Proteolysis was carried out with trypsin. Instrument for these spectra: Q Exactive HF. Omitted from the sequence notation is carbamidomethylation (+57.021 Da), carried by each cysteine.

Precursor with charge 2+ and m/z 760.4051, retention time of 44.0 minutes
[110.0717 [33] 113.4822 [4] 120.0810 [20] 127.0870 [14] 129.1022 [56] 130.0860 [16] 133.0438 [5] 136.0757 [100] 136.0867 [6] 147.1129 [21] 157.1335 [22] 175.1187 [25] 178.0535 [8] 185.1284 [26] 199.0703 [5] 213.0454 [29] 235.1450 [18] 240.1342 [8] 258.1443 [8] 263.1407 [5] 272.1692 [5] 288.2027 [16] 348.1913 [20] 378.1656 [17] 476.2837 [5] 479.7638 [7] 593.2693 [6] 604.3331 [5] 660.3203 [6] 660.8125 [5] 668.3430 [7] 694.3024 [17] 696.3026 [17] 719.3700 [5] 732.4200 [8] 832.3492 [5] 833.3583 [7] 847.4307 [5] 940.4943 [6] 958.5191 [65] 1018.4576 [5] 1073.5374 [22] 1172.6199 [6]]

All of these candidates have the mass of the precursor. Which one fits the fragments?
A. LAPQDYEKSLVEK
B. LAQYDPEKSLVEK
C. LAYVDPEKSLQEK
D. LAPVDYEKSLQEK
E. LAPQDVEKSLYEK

C. For the b and y ions, the match counts are 3 for A, 3 for B, 10 for C, 5 for D and 3 for E.

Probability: 0.99
Identified fragments:
y1-H2O	129.1022
y1-NH3	130.0860
imm. Y	136.0757
y1	147.1129
a2	157.1335
b2	185.1284
int. YV-CO	235.1450
y2-H2O	258.1443
int. YV	263.1407
b3	348.1913
int. YVD	378.1656
y8(2+)	479.7638
y5	604.3331
y11(2+)	668.3430
y6	732.4200
y8	958.5191
y9	1073.5374
y10	1172.6199